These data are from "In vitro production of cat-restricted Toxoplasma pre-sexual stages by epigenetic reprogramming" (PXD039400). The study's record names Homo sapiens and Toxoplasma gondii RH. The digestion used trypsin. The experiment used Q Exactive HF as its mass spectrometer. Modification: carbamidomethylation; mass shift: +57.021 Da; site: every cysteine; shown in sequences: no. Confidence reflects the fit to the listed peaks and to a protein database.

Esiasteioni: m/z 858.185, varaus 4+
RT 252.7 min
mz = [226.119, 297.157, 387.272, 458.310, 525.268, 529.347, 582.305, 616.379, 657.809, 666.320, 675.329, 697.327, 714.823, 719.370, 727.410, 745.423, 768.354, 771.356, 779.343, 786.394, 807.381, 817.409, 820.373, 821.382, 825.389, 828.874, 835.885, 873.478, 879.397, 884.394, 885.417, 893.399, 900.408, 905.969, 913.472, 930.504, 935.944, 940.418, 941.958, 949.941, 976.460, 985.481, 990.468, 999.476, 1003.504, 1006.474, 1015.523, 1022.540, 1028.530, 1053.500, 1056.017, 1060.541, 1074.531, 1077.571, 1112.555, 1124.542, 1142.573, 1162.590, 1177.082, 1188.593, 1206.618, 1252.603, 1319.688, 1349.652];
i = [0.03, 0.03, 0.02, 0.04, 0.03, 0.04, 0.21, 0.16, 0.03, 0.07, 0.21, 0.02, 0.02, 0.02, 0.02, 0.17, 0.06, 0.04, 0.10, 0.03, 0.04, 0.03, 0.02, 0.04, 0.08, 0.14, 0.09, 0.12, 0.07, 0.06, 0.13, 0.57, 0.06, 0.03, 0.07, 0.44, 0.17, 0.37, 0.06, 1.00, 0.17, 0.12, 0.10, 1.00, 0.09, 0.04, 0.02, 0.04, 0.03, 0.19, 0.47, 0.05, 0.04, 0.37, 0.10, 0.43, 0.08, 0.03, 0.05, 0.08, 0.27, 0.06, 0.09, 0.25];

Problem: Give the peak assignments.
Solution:
* 387.272 = y3
* 458.310 = y4
* 529.347 = y5
* 616.379 = y6
* 745.423 = y7
* 873.478 = y8
* 1077.571 = y10
* 1206.618 = y11
* 1319.688 = y12
* 930.504 = b9
* 771.356 = b14 2+
* 828.874 = b15 2+
* 893.399 = b16 2+
* 949.941 = b17 2+
* 999.476 = b18 2+
* 1056.017 = b19 2+
* 1112.555 = b20 2+
* 1177.082 = b21 2+
* 727.410 = y7-H2O
* 913.472 = y9-NH3
* 1060.541 = y10-NH3
* 1188.593 = y11-H2O
* 884.394 = b16-H2O 2+
* 990.468 = b18-H2O 2+

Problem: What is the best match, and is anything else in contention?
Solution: VEGPTPVLHCHGEQDELVLIEFGQESAAIVR
ID confidence: firm

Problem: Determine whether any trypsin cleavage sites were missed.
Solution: No missed sites.

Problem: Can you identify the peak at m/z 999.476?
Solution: The peak at m/z 999.476 belongs to b18 2+, i.e. the first 18 residues (VEGPTPVLHCHGEQDELV), charge 2+.

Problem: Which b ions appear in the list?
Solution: b9, b14, b15, b16, b17, b18, b19, b20 and b21.

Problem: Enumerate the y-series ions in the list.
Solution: y3, y4, y5, y6, y7, y8, y10, y11 and y12.